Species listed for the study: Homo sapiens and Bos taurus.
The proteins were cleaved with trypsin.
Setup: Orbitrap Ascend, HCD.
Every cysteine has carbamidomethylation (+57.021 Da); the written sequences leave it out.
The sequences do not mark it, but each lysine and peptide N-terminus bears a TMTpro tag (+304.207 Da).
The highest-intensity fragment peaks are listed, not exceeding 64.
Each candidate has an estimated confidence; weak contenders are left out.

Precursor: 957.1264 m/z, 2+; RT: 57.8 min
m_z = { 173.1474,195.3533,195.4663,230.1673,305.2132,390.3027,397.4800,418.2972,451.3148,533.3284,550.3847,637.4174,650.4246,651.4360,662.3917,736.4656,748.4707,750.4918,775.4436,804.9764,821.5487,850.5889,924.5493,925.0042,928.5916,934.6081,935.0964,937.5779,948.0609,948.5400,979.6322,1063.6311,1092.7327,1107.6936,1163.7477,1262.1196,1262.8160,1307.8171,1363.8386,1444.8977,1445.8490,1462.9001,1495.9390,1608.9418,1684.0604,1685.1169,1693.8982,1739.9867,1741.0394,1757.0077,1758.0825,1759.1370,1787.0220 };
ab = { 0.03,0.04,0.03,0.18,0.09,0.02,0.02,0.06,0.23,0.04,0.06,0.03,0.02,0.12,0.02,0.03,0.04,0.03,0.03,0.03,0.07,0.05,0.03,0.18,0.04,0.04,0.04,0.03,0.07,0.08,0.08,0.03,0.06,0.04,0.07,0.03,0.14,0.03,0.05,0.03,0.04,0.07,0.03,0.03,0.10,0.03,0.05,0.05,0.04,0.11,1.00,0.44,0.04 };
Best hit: IKEIAVTVK [very high]
Mods: only the fixed ones
Theoretical neutral mass: 1912.2543 Da
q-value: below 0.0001
Observed mass: 1912.238 Da
Annotated peaks: 305.2132 = cleaved tag; 390.3027 = a(1); 418.2972 = b(1); 451.3148 = y(1); 550.3847 = y(2); 651.4360 = y(3); 748.4707 = y(8)^2; 750.4918 = y(4); 821.5487 = y(5); 850.5889 = b(2); 934.6081 = y(6); 979.6322 = b(3); 1092.7327 = b(4); 1163.7477 = b(5); 1262.8160 = b(6); 1363.8386 = b(7); 1444.8977 = b(8)-18; 1495.9390 = y(8)